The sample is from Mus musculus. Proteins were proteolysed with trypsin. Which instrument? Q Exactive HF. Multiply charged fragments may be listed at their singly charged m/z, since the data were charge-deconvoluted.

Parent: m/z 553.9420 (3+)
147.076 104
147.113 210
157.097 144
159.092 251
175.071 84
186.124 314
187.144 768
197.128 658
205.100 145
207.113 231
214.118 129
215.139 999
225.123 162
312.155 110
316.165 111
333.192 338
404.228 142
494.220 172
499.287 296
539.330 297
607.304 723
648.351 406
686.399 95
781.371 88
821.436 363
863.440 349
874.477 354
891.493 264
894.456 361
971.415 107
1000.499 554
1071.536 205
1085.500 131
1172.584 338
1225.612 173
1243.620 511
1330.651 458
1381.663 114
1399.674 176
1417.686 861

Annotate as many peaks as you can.
a2 = 215.139; y13 = 1417.686; y8 = 1000.499; y11 = 1243.620; y12 = 1330.651; y5 = 648.351; y7 = 863.440; y2 = 333.192; y10 = 1172.584; imm. W = 159.092; y1 = 147.113; y9 = 1071.536; y13-H2O = 1399.674; y11-H2O = 1225.612; b2-H2O = 225.123; y3 = 404.228; y2-NH3 = 316.165; b3-H2O = 312.155; internal-SS-CO = 147.076; internal-SS = 175.071

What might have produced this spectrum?
EISSATAHSQPFAWK
P(correct): 99%

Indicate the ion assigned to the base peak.
The peak at m/z 215.139 is assigned to a2, which represents the first 2 residues (EI), charge 1+, minus CO.